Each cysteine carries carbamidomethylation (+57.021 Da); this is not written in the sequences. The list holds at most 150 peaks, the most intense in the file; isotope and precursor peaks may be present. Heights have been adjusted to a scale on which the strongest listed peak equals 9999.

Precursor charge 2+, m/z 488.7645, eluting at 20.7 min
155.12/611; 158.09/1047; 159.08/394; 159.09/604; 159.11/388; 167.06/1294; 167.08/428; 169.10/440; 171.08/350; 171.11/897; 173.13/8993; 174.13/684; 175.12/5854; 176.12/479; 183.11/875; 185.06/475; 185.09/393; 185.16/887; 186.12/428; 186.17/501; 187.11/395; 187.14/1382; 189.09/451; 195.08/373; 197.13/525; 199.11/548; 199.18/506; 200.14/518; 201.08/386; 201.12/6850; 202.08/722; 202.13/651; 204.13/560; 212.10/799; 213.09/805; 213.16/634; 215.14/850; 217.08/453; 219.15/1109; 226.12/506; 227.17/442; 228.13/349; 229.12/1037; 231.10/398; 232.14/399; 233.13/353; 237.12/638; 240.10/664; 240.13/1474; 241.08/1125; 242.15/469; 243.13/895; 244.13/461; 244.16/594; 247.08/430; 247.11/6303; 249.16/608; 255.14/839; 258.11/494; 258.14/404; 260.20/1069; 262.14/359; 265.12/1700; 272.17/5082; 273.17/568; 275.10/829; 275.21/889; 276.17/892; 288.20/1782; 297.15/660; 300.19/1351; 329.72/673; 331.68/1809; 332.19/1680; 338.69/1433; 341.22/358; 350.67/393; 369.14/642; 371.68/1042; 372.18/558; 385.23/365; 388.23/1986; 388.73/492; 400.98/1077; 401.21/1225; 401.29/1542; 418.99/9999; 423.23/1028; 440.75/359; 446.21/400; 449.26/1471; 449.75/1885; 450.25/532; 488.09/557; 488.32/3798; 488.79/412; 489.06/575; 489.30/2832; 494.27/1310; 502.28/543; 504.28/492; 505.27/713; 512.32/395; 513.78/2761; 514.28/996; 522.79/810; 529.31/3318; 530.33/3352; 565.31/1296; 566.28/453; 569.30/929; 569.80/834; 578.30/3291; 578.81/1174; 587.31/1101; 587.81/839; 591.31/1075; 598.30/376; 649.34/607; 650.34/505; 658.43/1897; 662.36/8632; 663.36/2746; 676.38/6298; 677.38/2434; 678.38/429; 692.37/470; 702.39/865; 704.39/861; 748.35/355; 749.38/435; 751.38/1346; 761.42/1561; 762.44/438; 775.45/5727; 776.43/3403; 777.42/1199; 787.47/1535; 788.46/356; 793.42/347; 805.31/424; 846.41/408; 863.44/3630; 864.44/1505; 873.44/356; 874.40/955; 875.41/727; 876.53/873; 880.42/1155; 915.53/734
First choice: ISNPAAFTR, 0.99
Mods: none
Calculated mass: 975.5138 Da
Error: +0.7 ppm
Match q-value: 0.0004
Order not shown by the fragments: none
Peak identities: a(2) = 173.13; y(6) = 662.36; b(2) = 201.12; y(1) = 175.12; y(8) = 863.44; y(6) iso1 = 663.36; y(6)^2 = 331.68; y(8) iso1 = 864.44; PAA internal = 240.13; y(4) = 494.27; y(5) = 565.31; y(1)-NH3 = 158.09; y(3) = 423.23; y(2) = 276.17; b(2)-H2O = 183.11; a(2) iso1 = 174.13; b(3)-H2O = 297.15; b(2) iso1 = 202.13; y(1) iso1 = 176.12; y(8)-NH3 = 846.41
Looks chimeric with: SIVFKEPR, charge 2, m/z 488.28; its peaks: y(2) = 272.17; b(3) = 300.19; y(3) = 401.21; y(4) = 529.31; y(5) = 676.38; b(6) = 704.39; y(6) = 775.45

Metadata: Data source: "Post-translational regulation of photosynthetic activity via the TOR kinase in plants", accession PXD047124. Organism(s): Nicotiana benthamiana. Experimental condition: material: leaf; treatment: biotin labelling; time: 2 h; extract: streptavidin enrichment of biotinylated proteins. enzyme=trypsin. The instrument was Q Exactive, and the fragmentation method was HCD.